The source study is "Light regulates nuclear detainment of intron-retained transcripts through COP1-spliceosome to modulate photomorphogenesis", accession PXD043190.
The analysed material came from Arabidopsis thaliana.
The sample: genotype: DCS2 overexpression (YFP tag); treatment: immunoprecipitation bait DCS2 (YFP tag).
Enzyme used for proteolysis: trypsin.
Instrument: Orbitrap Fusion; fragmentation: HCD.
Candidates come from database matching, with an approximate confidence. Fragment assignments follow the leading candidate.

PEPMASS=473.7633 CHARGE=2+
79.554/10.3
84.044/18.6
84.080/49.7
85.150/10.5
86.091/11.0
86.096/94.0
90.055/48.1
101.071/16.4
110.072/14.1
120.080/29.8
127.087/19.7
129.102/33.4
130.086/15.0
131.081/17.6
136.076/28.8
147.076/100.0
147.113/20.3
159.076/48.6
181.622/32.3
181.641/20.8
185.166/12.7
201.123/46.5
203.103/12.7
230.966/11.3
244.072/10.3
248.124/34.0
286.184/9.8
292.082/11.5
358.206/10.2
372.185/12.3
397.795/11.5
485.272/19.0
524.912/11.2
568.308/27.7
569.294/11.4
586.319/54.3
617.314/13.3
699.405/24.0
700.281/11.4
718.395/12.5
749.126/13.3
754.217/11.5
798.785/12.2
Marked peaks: y_1 +A = 90.055; y_2 +G = 147.076; y_3 +T = 248.124; b_3 +KQD = 372.185; b_4 +I = 485.272; b_5 +T = 586.319; b_6 +I = 699.405; b_5-18 = 568.308; b_5-17 = 569.294; internal TG-28 = 131.081; internal TG = 159.076; imm(Q-17) = 84.044; imm(K-17) = 84.080; imm(L/I) = 86.096; imm(Q) = 101.071
Likeliest peptide: KQDITITGA, near certain
Modified residues: none | Monoisotopic mass: 945.5131 Da | Precursor error: -1.1 ppm | Explained intensity: 55% | Measured neutral mass: 945.512 Da | Specificity: one end was not made by the enzyme | Order not shown by the fragments: K1-D3